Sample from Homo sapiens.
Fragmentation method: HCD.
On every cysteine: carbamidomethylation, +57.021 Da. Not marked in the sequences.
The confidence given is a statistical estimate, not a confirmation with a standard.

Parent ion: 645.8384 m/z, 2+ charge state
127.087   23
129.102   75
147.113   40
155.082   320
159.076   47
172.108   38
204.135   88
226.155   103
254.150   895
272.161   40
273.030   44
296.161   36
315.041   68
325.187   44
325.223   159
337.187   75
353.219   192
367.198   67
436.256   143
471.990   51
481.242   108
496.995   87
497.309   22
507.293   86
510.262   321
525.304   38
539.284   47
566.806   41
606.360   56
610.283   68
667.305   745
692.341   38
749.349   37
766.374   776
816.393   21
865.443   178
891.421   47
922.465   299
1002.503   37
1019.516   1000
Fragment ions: 147.113 [y_1 +K], 204.135 [y_2 +G], 367.198 [y_3 +Y], 481.242 [y_4 +N], 610.283 [y_5 +E], 667.305 [y_6 +G], 766.374 [y_7 +V], 865.443 [y_8 +V], 922.465 [y_9 +G], 1019.516 [y_10 +P], 510.262 [y_10^2+], 566.806 [y_11^2+ +L], 159.076 [b_2 +AS], 272.161 [b_3 +L], 525.304 [b_6 +PGV], 129.102 [y_1-H2O], 749.349 [y_7-NH3], 254.150 [b_3-H2O], 507.293 [b_6-H2O], 606.360 [b_7-H2O], 497.309 [a_6], 127.087 [internal PG-CO], 155.082 [internal PG], 353.219 [internal PGVV], 539.284 [internal PGVVGE]
Interpretation: ASLPGVVGENYGK, 99%
Mods: none
Elemental formula: C57H91N15O19
Matched intensity: 85%
Bonds covered: 11 of 12
Organism: Homo sapiens
Precursor neutral mass: 1289.662 Da